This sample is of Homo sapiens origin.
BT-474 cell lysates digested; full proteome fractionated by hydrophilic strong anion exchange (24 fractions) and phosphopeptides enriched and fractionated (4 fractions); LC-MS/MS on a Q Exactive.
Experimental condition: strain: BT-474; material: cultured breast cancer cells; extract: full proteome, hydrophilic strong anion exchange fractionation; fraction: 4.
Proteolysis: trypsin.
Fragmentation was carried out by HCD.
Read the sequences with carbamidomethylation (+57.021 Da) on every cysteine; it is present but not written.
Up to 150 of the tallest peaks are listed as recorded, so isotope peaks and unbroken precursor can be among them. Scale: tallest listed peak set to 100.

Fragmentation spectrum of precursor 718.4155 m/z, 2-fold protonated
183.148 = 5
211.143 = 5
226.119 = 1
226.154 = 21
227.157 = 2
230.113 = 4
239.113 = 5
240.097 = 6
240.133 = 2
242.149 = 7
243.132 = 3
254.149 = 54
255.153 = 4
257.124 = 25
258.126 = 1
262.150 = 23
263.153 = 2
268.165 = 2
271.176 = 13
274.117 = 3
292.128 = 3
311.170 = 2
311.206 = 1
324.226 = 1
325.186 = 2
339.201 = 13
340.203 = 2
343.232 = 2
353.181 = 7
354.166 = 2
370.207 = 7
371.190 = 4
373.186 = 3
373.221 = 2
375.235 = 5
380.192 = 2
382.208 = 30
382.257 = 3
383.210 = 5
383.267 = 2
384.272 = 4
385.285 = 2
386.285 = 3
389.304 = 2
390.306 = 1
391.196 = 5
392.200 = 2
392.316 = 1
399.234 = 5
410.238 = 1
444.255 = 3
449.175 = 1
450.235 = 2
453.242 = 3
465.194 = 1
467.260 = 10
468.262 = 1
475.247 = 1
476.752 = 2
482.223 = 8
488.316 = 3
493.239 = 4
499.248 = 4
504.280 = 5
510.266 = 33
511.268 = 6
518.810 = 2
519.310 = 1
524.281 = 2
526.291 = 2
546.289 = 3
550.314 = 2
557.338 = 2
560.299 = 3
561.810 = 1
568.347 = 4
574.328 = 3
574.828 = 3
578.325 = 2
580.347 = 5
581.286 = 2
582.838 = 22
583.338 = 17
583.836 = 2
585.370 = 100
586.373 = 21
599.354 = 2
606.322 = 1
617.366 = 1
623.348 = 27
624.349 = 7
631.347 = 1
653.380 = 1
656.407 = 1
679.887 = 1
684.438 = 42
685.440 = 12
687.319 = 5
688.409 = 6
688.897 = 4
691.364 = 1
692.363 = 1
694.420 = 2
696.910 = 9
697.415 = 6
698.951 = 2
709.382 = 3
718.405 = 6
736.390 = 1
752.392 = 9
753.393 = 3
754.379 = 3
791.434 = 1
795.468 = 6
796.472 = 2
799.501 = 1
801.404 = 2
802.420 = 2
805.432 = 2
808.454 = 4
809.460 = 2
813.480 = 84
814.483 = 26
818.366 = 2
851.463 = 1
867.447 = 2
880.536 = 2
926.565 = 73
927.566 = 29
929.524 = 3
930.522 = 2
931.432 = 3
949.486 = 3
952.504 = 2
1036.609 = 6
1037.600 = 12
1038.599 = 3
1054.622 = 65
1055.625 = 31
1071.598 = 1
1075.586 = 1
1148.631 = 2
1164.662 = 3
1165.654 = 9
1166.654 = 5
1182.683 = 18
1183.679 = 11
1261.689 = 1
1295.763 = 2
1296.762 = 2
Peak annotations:
m/z 585.370: y5
m/z 813.480: y7
m/z 926.565: y8
m/z 1054.622: y9
m/z 254.149: b2
m/z 684.438: y6
m/z 510.266: b4
m/z 1055.625: y9 13C
m/z 382.208: b3
m/z 927.566: y8 13C
m/z 623.348: b5
m/z 814.483: y7 13C
m/z 257.124: int(QQ)
m/z 262.150: y2
m/z 582.838: y10-H2O++
m/z 226.154: a2
m/z 586.373: y5 13C
m/z 1182.683: y10
m/z 583.338: y10-H2O++ 13C
m/z 685.440: y6 13C
m/z 1037.600: y9-NH3
m/z 1183.679: y10 13C
m/z 1165.654: y10-NH3
m/z 752.392: b6
m/z 353.181: int(QLE-H2O)
m/z 370.207: int(LQQ)
m/z 242.149: int(LQ)
m/z 624.349: b5 13C
m/z 1036.609: y9-H2O
m/z 795.468: y7-H2O
m/z 511.268: b4 13C
m/z 211.143: int(PL)
m/z 383.210: b3 13C
m/z 183.148: int(PL-CO)
m/z 1166.654: y10-NH3 13C
m/z 375.235: y3
m/z 255.153: b2 13C
m/z 499.248: int(QQLE)
m/z 493.239: b4-NH3
m/z 371.190: int(QLE)
m/z 568.347: y5-NH3
m/z 243.132: int(LE)
m/z 1038.599: y9-NH3 13C
m/z 753.393: b6 13C
m/z 1164.662: y10-H2O
m/z 488.316: y4
m/z 1295.763: y11
m/z 796.472: y7-H2O 13C
m/z 263.153: y2 13C
m/z 583.836: y10-H2O++ 13C2
m/z 518.810: y9-H2O++
m/z 227.157: a2 13C
m/z 1296.762: y11 13C
m/z 258.126: int(QQ) 13C
m/z 606.322: b5-NH3
m/z 324.226: int(PLI)
m/z 851.463: b7
m/z 519.310: y9-H2O++ 13C
Leading candidate: [Carbamyl]-PLQQLEVPLISR, 99%
Mods: carbamylation on the N-terminus | Formula: C64H110N18O19 | Calculated monoisotopic mass: 1434.8195 Da | Intensity explained: 78% | Bonds covered: 10 of 11 | Taxon: Homo sapiens | Observed mass: 1434.816 Da